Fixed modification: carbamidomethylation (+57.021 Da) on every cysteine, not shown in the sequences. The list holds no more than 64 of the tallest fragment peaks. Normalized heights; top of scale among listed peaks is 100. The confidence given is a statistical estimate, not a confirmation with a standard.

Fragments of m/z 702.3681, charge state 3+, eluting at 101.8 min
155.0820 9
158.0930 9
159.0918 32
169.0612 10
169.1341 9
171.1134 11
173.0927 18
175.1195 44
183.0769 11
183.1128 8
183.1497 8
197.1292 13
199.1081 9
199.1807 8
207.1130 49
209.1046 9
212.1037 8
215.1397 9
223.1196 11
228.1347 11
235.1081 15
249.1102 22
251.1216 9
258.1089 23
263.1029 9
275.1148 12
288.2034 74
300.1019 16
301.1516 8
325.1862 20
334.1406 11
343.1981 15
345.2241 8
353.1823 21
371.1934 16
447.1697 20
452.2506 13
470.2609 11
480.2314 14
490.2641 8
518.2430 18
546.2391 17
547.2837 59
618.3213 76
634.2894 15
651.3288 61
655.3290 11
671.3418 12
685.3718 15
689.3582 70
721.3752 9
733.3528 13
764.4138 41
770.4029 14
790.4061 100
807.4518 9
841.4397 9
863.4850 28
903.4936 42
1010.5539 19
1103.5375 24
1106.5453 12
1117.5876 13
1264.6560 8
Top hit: EAGIVGSGVAFDVLTAAGSDLR
Reliability: very high, 99%
Calculated mass: 2104.0800 Da
Intensity explained: 58%
Cleavages seen: 16 of 21
Neutral mass: 2104.082 Da
Order not shown by the fragments: E1-G3, G6-G8, S19-D20
Identified fragments: 158.0930: y1-NH3 | 171.1134: internal-GI | 173.0927: a2 | 175.1195: y1 | 183.0769: b2-H2O | 197.1292: internal-LT-H2O | 215.1397: internal-LT | 228.1347: internal-GVA | 235.1081: internal-FD-CO | 258.1089: b3 | 263.1029: internal-FD | 288.2034: y2 | 301.1516: y6-NH3(2+) | 334.1406: internal-AFD | 343.1981: a4 | 353.1823: b4-H2O | 371.1934: b4 | 452.2506: y9(2+) | 470.2609: b5 | 490.2641: y4 | 547.2837: y5 | 618.3213: y6 | 671.3418: b8 | 689.3582: y7 | 770.4029: b9 | 790.4061: y8 | 841.4397: b10 | 903.4936: y9 | 1103.5375: b12 | 1117.5876: y11 | 1264.6560: y12

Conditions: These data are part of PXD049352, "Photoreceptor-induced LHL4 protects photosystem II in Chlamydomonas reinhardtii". Source organism: Chlamydomonas reinhardtii. The protease used was trypsin. Mass spectrometer: Orbitrap Exploris 480.